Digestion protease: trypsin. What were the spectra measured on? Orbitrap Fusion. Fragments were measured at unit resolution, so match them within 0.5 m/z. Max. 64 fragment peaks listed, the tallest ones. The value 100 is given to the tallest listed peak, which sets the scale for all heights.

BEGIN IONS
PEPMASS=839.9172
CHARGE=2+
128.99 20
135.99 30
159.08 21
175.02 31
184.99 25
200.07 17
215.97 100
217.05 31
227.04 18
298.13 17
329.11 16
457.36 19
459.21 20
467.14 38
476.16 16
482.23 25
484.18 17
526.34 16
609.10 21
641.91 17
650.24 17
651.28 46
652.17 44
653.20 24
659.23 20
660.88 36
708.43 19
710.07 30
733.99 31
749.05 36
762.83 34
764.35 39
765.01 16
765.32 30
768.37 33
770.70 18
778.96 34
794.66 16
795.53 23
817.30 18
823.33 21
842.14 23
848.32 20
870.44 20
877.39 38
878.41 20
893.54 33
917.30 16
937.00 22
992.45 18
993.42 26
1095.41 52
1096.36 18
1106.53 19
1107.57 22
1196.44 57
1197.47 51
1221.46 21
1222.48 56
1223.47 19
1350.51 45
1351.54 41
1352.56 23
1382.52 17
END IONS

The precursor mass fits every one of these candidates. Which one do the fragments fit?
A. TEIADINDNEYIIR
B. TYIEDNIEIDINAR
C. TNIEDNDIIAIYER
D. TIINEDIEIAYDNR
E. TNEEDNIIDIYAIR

TNIEDNDIIAIYER, option C. The counts of b and y ions that match are 1 for A, 2 for B, 11 for C, 3 for D and 2 for E.

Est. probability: 99%
Peak identities:
135.99 → Y immonium
175.02 → y1
215.97 → b2
329.11 → b3
467.14 → y3
651.28 → y5
659.23 → a6
764.35 → y6
877.39 → y7
878.41 → y7 isotope
992.45 → y8
1106.53 → y9
1221.46 → y10
1350.51 → y11
1351.54 → y11 isotope